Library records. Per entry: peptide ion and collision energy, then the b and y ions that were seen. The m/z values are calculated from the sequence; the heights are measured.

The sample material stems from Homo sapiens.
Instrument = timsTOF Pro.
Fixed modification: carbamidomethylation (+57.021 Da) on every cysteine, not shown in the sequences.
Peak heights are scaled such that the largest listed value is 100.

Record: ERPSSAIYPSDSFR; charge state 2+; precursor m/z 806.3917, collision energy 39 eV
286.151 56 b2
409.219 100 y3
524.246 15 y4
557.268 14 b5
628.305 28 b6
708.331 16 y6
741.389 31 b7
871.394 28 y7
904.452 35 b8
984.479 16 y8
1055.516 27 y9
1203.564 21 b11
1326.632 7 y12

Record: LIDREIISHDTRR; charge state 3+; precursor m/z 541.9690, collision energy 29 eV
386.196 92 y6++
432.268 76 y3
442.738 57 y7++
470.777 86 b8++
498.303 44 b4
499.281 35 y8++
539.306 76 b9++
547.295 54 y4
563.802 71 y9++
596.820 100 b10++
627.346 68 b5
647.344 14 b11++
725.394 92 b12++
740.430 56 b6
771.386 39 y6
853.514 32 b7
940.546 74 b8

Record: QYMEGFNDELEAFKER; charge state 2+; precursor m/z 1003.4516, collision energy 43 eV
292.129 41 b2
304.162 25 y2
423.170 24 b3
432.257 16 y3
552.212 42 b4
579.325 44 y4
609.234 17 b5
650.362 17 y5
779.405 31 y6
892.489 15 y7
985.372 7 b8
1021.531 100 y8
1136.558 15 y9
1250.601 7 y10
1454.691 50 y12
1583.734 21 y13

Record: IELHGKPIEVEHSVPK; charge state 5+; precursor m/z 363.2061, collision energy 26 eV
243.134 45 b2
244.166 93 y2
284.166 83 y5++
356.218 52 b3
430.266 23 y4
462.743 53 y8++
493.277 100 b4
550.298 18 b5
567.325 43 y5
795.436 38 y7
833.452 20 b15++
924.479 20 y8
1037.563 9 y9

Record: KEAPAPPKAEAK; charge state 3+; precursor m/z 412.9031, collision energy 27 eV
218.150 41 y2
322.192 62 y6++
329.182 61 b3
347.193 41 y3
370.719 60 y7++
418.230 44 y4
426.235 74 b4
497.272 41 b5
546.325 74 y5
594.325 31 b6
643.377 100 y6
691.377 39 b7
740.430 50 y7
811.467 29 y8
819.472 35 b8

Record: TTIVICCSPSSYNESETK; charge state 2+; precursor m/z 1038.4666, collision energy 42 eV
248.160 22 y2
316.187 100 b3
377.203 69 y3
415.255 80 b4
464.235 57 y4
528.339 68 b5
593.278 29 y5
688.370 17 b6
707.321 47 y6
848.400 39 b7
870.384 20 y7
935.432 33 b8
957.416 28 y8
1032.485 27 b9
1141.501 32 y10
1228.533 8 y11
1388.563 15 y12
1548.594 18 y13
1661.678 17 y14

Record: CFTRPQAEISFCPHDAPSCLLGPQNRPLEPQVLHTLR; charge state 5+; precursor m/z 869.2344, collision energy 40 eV
283.131 10 b4++
308.106 12 b2
369.735 23 y6++
389.251 21 y3
409.154 20 b3
431.205 23 b7++
482.290 99 y8++
495.727 17 b8++
526.310 58 y4
546.812 4 y9++
552.269 22 b9++
565.255 18 b4
595.785 33 b10++
639.394 66 y5
651.880 17 y11++
729.931 25 y12++
738.462 19 y6
749.334 13 b12++
790.366 15 b6
797.861 42 b13++
861.404 9 b7
866.390 30 b14++
866.521 27 y7
899.508 100 y15++
923.904 12 b15++
928.018 40 y16++
959.422 32 b16++
963.573 10 y8
984.560 73 y17++
990.446 20 b8
1007.949 5 b17++
1041.103 19 y18++
1051.465 5 b18++
1103.530 4 b9
1121.118 18 y19++
1131.480 30 b19++
1188.022 26 b20++
1213.160 4 y21++
1244.564 34 b21++
1248.679 5 y22++
1273.075 4 b22++
1306.192 17 y23++
1497.661 14 b12

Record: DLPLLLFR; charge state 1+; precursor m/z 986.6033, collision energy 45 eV
326.171 46 b3
435.271 15 y3
439.255 82 b4
548.355 57 y4
552.339 49 b5
665.423 15 b6
758.492 100 y6
871.576 57 y7

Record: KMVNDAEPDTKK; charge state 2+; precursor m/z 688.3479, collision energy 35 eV
260.143 100 b2
376.255 54 y3
588.335 54 y5
1000.440 18 b9
1017.485 97 y9
1101.488 16 b10

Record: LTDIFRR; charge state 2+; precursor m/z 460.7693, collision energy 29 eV
330.166 41 b3
331.220 100 y2
443.250 62 b4
478.288 26 y3
590.318 53 b5
591.373 63 y4
706.399 100 y5
746.420 46 b6
807.447 45 y6

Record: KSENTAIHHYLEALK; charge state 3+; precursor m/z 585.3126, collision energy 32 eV
230.114 57 b4++
260.197 62 y2
331.234 71 y3
437.245 32 y7++
441.227 13 b8++
460.277 82 y4
505.775 54 y8++
509.757 57 b9++
560.267 29 b5
573.361 16 y5
591.289 42 b10++
631.305 12 b6
647.831 34 b11++
705.380 22 y12++
712.352 100 b12++
736.424 58 y6
744.389 32 b7
769.902 98 y13++
804.412 57 b14++
813.418 59 y14++
873.483 67 y7
881.448 18 b8
1010.542 49 y8
1018.506 12 b9
1194.663 44 y10
1295.711 25 y11

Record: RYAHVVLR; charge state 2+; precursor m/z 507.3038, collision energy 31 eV
288.203 29 y2
320.172 14 b2
387.271 20 y3
391.209 25 b3
486.340 45 y4
528.268 100 b4
623.399 27 y5
627.336 29 b5
694.436 95 y6
726.405 19 b6
839.489 53 b7
857.499 46 y7

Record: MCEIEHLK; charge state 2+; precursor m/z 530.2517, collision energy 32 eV
292.078 28 b2
526.298 100 y4
768.425 66 y6
800.307 50 b6
928.456 36 y7